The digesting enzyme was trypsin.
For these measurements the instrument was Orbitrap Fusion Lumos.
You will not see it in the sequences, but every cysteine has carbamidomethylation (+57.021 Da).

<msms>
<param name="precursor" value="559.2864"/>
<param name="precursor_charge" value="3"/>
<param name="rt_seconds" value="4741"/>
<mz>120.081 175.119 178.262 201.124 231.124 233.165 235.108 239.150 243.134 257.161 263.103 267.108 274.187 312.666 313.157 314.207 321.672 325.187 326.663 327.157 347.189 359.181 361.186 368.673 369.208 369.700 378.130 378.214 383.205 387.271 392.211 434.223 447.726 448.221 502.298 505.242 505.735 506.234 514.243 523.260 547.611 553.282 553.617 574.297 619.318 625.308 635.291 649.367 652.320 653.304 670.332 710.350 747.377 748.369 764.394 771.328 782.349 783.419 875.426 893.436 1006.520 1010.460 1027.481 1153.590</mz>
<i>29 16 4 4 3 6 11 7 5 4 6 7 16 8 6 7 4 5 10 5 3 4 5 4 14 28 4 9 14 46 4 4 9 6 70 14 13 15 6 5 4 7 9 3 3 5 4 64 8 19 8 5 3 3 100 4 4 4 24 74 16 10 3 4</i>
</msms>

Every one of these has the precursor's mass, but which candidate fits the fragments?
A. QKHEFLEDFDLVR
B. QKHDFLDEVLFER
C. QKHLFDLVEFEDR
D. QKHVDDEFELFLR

Answer A: QKHEFLEDFDLVR. Tally of matched b and y ions: 18 for A, 3 for B, 3 for C and 3 for D.

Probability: 99%
What each peak is: b2-H2O^2+ 120.081, y1 175.119, internal DF-CO 235.108, b2-H2O 239.150, internal LE 243.134, b2 257.161, internal DF 263.103, internal HE 267.108, y2 274.187, y5^2+ 325.187, b5-H2O^2+ 326.663, b5-NH3^2+ 327.157, internal DFD 378.130, b6-H2O^2+ 383.205, y3 387.271, b6^2+ 392.211, b7-H2O^2+ 447.726, b7-NH3^2+ 448.221, y4 502.298, b8-NH3^2+ 505.735, b4-NH3 506.234, b8^2+ 514.243, b4 523.260, precursor-H2O^3+ 553.282, precursor-H2O^3+ 13C 553.617, y5 649.367, b5-H2O 652.320, b5-NH3 653.304, b5 670.332, y11^2+ 710.350, y6 764.394, b6 783.419, y7-H2O 875.426, y7 893.436, y8 1006.520, b8-NH3 1010.460, b8 1027.481, y9 1153.590